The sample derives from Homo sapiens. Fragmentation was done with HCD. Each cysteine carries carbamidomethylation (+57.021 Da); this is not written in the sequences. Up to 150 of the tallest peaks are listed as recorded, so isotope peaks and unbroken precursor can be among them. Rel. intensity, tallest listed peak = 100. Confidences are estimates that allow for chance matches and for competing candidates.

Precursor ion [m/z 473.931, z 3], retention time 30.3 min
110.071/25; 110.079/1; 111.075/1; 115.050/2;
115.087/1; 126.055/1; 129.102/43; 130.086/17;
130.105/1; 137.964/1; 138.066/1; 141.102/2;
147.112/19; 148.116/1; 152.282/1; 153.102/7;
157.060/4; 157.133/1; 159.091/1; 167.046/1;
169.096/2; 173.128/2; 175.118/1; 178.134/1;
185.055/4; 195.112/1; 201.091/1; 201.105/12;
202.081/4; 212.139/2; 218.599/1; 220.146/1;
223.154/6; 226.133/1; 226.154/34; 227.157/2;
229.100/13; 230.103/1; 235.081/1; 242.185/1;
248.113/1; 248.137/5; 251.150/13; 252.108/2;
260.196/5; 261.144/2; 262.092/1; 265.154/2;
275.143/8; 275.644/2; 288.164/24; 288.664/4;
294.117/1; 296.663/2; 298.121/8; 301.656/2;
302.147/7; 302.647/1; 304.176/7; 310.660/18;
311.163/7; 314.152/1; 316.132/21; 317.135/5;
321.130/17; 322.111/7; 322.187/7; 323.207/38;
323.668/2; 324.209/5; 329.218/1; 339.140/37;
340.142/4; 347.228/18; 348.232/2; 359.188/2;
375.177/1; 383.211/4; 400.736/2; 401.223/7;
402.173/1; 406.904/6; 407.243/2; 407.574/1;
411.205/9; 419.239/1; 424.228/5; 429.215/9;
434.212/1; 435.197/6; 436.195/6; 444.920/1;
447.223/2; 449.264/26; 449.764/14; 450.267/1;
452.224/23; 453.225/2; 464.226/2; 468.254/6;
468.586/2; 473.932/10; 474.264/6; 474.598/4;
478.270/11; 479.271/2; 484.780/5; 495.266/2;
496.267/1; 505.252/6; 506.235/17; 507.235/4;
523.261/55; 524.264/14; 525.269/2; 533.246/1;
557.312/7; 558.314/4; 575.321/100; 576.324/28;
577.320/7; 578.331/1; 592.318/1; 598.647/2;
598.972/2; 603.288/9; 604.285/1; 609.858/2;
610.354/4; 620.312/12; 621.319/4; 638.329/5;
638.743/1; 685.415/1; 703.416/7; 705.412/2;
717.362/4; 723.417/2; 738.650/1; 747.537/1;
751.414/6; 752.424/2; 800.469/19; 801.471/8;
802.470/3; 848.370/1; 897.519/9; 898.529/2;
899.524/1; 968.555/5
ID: SNHLAPPKPMSLK [99%]
Modifications: none | Elemental formula: C63H106N18O17S | Theoretical neutral mass: 1418.7704 Da | Explained intensity: 87% | Backbone bonds with an ion: 12 of 12 | Observed mass: 1418.771 Da | Stretches of unproven order: none
Fragment annotation:
147.112 y1
260.196 y2
347.228 y3
478.270 y4
575.321 y5
288.164 y5²⁺
703.416 y6
800.469 y7
400.736 y7²⁺
897.519 y8
449.264 y8²⁺
968.555 y9
484.780 y9²⁺
609.858 y11²⁺
406.904 y11³⁺
444.920 y12³⁺
202.081 b2
339.140 b3
452.224 b4
523.261 b5
620.312 b6
310.660 b6²⁺
717.362 b7
359.188 b7²⁺
129.102 y1-H2O
130.086 y1-NH3
242.185 y2-H2O
329.218 y3-H2O
557.312 y5-H2O
185.055 b2-NH3
321.130 b3-H2O
322.111 b3-NH3
434.212 b4-H2O
435.197 b4-NH3
505.252 b5-H2O
506.235 b5-NH3
603.288 b6-NH3
301.656 b6-H2O²⁺
302.147 b6-NH3²⁺
424.228 a4
495.266 a5
592.318 a6
468.254 precursor-NH3³⁺
473.932 precursor³⁺
141.102 internal-AP-CO
169.096 internal-AP
195.112 internal-PP
201.105 internal-PM-CO
223.154 internal-HL-CO
226.154 internal-PK
229.100 internal-PM
251.150 internal-HL
252.108 internal-NH
298.121 internal-PMS-H2O
316.132 internal-PMS
322.187 internal-HLA
323.207 internal-PPK
419.239 internal-HLAP
429.215 internal-PMSL
638.329 internal-PPKPMS
110.071 imm. H
111.075 imm. H isotope
130.105 y1-H2O isotope
148.116 y1 isotope
227.157 internal-PK isotope
230.103 internal-PM isotope
288.664 y5²⁺ isotope
302.647 b6-NH3²⁺ isotope
311.163 b6²⁺ isotope
317.135 internal-PMS isotope
324.209 internal-PPK isotope
340.142 b3 isotope
348.232 y3 isotope
407.243 y11³⁺ isotope
407.574 y11³⁺ 2nd isotope
449.764 y8²⁺ isotope
450.267 y8²⁺ 2nd isotope
453.225 b4 isotope
468.586 precursor-NH3³⁺ isotope
474.264 precursor³⁺ isotope
474.598 precursor³⁺ 2nd isotope
479.271 y4 isotope
496.267 a5 isotope
507.235 b5-NH3 isotope
524.264 b5 isotope
525.269 b5 2nd isotope
558.314 y5-H2O isotope
576.324 y5 isotope
621.319 b6 isotope
801.471 y7 isotope
802.470 y7 2nd isotope
898.529 y8 isotope